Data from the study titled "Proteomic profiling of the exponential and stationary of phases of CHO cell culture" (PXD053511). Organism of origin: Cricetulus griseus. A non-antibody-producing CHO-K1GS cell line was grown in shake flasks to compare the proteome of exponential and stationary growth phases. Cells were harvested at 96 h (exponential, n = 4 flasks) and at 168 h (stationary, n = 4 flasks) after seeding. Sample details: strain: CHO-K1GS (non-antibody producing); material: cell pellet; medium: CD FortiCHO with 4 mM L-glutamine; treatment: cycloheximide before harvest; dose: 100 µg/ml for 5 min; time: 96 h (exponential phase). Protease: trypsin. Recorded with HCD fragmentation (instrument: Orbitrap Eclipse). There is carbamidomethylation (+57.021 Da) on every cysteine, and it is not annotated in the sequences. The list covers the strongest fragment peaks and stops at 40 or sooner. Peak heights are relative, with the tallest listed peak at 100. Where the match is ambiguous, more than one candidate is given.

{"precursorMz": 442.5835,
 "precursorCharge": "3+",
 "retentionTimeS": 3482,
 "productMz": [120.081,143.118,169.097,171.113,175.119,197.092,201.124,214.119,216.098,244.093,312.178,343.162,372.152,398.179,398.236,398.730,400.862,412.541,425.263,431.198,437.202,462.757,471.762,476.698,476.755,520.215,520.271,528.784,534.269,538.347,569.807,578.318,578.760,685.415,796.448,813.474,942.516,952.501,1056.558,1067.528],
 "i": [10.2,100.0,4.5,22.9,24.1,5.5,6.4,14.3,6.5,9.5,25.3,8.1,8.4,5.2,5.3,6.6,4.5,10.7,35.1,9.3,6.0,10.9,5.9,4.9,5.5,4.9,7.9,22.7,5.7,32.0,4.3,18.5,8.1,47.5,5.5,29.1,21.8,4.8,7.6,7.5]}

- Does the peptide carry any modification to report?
  No reportable modification.

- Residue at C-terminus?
  Arginine, written R.

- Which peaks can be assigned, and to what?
  120.08 imm. F; 143.12 a2; 171.11 b2; 175.12 y1; 214.12 internal VN; 216.10 internal NE-CO; 244.09 internal NE; 312.18 y2; 343.16 internal VNE; 372.15 internal NEQ; 398.73 y6-NH3^2; 425.26 y3; 462.76 y7-H2O^2; 471.76 y7^2; 520.27 y8-NH3^2; 528.78 y8^2; 538.35 y4; 569.81 y9-NH3^2; 578.32 y9^2; 685.42 y5; 796.45 y6-NH3; 813.47 y6; 942.52 y7; 1056.56 y8

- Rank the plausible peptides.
  GIVNEQFLLHR (99%)

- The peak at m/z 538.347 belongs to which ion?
  It is y4 at m/z 538.347: the last 4 residues (LLHR), charge 1+.